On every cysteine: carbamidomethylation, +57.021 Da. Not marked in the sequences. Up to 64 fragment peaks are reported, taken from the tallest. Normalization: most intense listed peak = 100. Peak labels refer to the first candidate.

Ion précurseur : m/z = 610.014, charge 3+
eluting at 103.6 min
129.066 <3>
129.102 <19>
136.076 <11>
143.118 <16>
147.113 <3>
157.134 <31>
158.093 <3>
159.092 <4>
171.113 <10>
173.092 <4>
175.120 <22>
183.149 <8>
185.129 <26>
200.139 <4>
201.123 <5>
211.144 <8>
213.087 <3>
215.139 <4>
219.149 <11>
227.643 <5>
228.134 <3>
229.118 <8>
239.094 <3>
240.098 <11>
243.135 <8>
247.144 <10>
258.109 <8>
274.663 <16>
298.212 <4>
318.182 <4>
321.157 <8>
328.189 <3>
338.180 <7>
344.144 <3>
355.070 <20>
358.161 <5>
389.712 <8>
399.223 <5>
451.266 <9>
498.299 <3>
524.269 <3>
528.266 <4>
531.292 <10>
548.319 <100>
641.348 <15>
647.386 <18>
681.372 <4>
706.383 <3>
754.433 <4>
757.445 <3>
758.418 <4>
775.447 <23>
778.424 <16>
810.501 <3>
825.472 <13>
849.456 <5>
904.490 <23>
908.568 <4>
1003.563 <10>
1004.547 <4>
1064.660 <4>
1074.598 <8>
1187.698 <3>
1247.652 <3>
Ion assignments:
* 548.319 = y(4)
* 157.134 = a(2)
* 185.129 = b(2)
* 775.447 = y(6)
* 904.490 = y(7)
* 175.120 = y(1)
* 647.386 = y(5)
* 143.118 = int AV-CO
* 274.663 = y(4) 2+
* 641.348 = b(6)
* 825.472 = b(8)
* 136.076 = immonium Y
* 240.098 = int EQ-H2O
* 531.292 = y(4)-NH3
* 171.113 = int AV
* 1003.563 = y(8)
* 451.266 = y(3)
* 258.109 = int EQ
* 321.157 = y(2)-NH3
* 229.118 = int VE
* 183.149 = int PL-CO
* 211.144 = int PL
* 243.135 = int LE
* 1074.598 = y(9)
* 338.180 = y(2)
* 201.123 = int VE-CO
* 358.161 = int LED
* 399.223 = int DVLA
* 298.212 = b(3)
* 758.418 = y(6)-NH3
* 754.433 = b(7)
* 200.139 = int QV-CO
* 215.139 = int LE-CO
* 524.269 = b(5)-H2O
* 228.134 = int QV
* 344.144 = int EDV
* 158.093 = y(1)-NH3
* 328.189 = int DVL
Proposed peptides:
  ALLEDVLAVEQVPLYR [0.99]
Measured neutral mass: 1827.020 Da

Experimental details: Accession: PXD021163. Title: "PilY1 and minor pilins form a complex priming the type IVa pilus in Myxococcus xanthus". This sample is of Myxococcus xanthus DK 1622 origin. Sample details: strain: DK1622 derivative. Protein cleavage by trypsin. Recorded on Q Exactive.